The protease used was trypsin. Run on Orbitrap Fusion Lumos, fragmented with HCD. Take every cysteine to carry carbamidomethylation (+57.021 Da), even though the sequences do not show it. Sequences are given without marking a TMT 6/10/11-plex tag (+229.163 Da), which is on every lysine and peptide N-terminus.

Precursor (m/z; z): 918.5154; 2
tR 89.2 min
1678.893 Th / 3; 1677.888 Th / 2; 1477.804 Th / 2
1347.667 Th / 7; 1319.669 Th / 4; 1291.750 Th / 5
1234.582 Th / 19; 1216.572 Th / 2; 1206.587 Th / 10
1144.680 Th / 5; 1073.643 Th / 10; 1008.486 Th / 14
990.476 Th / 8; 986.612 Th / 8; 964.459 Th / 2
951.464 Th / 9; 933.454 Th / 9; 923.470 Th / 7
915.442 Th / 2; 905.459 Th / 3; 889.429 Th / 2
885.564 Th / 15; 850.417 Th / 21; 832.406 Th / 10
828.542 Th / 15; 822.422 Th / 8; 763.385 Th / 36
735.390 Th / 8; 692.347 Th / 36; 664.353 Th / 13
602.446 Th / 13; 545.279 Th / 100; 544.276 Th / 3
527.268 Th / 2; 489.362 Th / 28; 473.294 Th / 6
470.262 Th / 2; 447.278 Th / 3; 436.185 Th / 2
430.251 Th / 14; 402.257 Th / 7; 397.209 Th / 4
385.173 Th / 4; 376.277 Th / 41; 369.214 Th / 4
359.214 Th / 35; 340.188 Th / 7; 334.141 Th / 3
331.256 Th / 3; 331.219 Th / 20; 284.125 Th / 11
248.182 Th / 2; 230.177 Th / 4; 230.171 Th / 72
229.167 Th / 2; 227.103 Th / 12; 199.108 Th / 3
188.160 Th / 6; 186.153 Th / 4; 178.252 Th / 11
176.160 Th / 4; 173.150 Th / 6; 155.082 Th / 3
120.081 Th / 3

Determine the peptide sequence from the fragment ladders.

Charge 2+ and m/z 918.5154 put the neutral mass of the precursor at 1835.016 Da.

y ladder, starting at 19.018 for water plus a proton, read from the C-terminus:
y1 376.277: +357.259 = K(+229.16)
y2 489.362: +113.085 = L/I
y3 602.446: +113.084 = L/I
y5 828.542: +226.096 = a gap that could be E + P
y6 885.564: +57.022 = G
y7 986.612: +101.048 = T
y8 1073.643: +87.031 = S
y9 1144.680: +71.037 = A
y10 1291.750: +147.070 = F
y12 1477.804: +186.054 = a gap that could be A + D, or E + G
Delta mass, final y ion to intact peptide (MH+): 358.22 = E with the terminal +229.16

b ions in order from the N-terminus, measured from a proton (1.007):
b1 359.214: +358.207 = E with the terminal +229.16
b2 430.251: +71.037 = A
b3 545.279: +115.028 = D
b4 692.347: +147.068 = F
b5 763.385: +71.038 = A
b6 850.417: +87.032 = S
b7 951.464: +101.047 = T
b8 1008.486: +57.022 = G
b10 1234.582: +226.096 = a gap that could be E + P
b11 1347.667: +113.085 = L/I
From the final b ion to the whole peptide (MH+ minus water): 470.35 = a gap that could be K(+229.16) + L/I

Partial sequence: EADFASTG<226.096>LLK. Leu and Ile weigh the same, so both are written L.

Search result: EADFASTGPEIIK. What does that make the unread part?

The gap of 226.096 is PE, calculated 226.095.
Its calculated mass is 1835.008 Da, and the precursor gives 1835.016.

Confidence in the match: very high
Fragment ions:
376.28  y1 +K
489.36  y2 +I
602.45  y3 +I
828.54  y5 +PE
885.56  y6 +G
986.61  y7 +T
1073.64  y8 +S
1144.68  y9 +A
1291.75  y10 +F
1477.80  y12 +AD
359.21  b1 +E
430.25  b2 +A
545.28  b3 +D
692.35  b4 +F
763.39  b5 +A
850.42  b6 +S
951.46  b7 +T
1008.49  b8 +G
1234.58  b10 +PE
1347.67  b11 +I
527.27  b3-H2O
832.41  b6-H2O
933.45  b7-H2O
990.48  b8-H2O
1216.57  b10-H2O
331.22  a1
402.26  a2
664.35  a4
735.39  a5
822.42  a6
923.47  a7
1206.59  a10
1319.67  a11
155.08  int(GP)
199.11  int(PE-CO)
227.10  int(PE)
284.13  int(GPE)
334.14  int(ADF)
340.19  int(PEI)
385.17  int(TGPE)
397.21  int(GPEI)
120.08  imm F
230.17  intact tag